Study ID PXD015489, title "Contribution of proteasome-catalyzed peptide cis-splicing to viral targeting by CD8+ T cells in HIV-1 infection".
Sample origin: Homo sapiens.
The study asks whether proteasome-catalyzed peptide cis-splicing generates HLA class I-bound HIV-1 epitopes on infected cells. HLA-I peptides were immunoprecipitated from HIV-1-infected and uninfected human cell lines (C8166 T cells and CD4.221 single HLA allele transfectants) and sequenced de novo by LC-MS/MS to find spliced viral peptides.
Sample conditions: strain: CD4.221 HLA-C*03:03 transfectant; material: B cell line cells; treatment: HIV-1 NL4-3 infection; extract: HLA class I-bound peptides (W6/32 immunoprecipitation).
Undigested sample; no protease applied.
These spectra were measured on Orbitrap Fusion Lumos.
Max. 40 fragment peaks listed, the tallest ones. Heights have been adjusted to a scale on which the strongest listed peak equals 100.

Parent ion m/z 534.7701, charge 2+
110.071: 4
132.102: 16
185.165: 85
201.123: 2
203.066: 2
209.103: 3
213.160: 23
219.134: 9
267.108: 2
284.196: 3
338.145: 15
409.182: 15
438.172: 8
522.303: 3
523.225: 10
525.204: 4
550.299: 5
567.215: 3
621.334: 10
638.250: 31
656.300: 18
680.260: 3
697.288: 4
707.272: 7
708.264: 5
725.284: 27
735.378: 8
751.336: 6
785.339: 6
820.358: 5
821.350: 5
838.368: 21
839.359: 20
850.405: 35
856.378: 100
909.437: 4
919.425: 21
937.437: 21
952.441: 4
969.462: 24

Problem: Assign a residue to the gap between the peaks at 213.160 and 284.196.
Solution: A residue mass of 71.037, that of alanine (A), matches the observed gap of 71.036.

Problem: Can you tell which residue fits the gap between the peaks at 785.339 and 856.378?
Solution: Spacing 71.039 -> alanine (A), residue mass 71.037.

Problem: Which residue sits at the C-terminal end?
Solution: L/I (leucine or isoleucine).

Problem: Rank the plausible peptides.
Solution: VIAEHANDSL [confident, 99%]

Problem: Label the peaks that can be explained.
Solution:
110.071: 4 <H immonium>
132.102: 16 <y1>
185.165: 85 <a2>
201.123: 2 <y2-H2O>
203.066: 2 <internal DS>
209.103: 3 <internal HA>
213.160: 23 <b2>
219.134: 9 <y2>
267.108: 2 <internal EH>
284.196: 3 <b3>
338.145: 15 <internal AEH>
409.182: 15 <internal AEHA>
438.172: 8 <internal HAND>
522.303: 3 <a5>
523.225: 10 <?>
525.204: 4 <?>
550.299: 5 <b5>
567.215: 3 <?>
621.334: 10 <b6>
638.250: 31 <?>
656.300: 18 <y6>
680.260: 3 <?>
697.288: 4 <?>
707.272: 7 <?>
708.264: 5 <?>
725.284: 27 <?>
735.378: 8 <b7>
751.336: 6 <?>
785.339: 6 <y7>
820.358: 5 <?>
821.350: 5 <?>
838.368: 21 <y8-H2O>
839.359: 20 <y8-NH3>
850.405: 35 <b8>
856.378: 100 <y8>
909.437: 4 <a9>
919.425: 21 <b9-H2O>
937.437: 21 <b9>
952.441: 4 <y9-NH3>
969.462: 24 <y9>

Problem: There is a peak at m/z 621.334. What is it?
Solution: mz=621.334; ion=b6; description=the first 6 residues (VIAEHA), charge 1+